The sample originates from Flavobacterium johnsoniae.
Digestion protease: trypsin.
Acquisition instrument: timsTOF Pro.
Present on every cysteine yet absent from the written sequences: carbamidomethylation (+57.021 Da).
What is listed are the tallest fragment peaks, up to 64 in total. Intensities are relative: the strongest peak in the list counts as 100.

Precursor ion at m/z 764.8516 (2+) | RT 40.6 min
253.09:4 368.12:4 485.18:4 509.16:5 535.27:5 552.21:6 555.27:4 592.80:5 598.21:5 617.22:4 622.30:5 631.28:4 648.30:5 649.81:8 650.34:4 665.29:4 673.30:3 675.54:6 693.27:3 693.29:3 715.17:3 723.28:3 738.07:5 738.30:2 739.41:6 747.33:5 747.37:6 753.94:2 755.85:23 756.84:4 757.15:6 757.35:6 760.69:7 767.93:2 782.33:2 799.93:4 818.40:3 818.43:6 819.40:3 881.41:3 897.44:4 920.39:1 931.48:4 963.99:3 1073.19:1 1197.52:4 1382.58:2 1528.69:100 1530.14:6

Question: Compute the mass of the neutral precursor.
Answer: Computed: 1527.689 Da. Method: (m/z − 1.00728) × 2.

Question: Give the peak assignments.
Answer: y5 648.30; y6 +V 747.37; y7 +A 818.40; y8 +I 931.48; y11^2 +N[+0.9840]DH 649.81; b5 598.21; b7 +IA 782.33; b8 +V 881.41; b12 1382.58; y5-NH3 631.28; b6-H2O 693.29; p-H2O^2 755.85; p 1528.69; y7 iso1 819.40

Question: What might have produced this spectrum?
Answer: ETN[+0.9840]DHIAVWEGEK
Confidence: 85%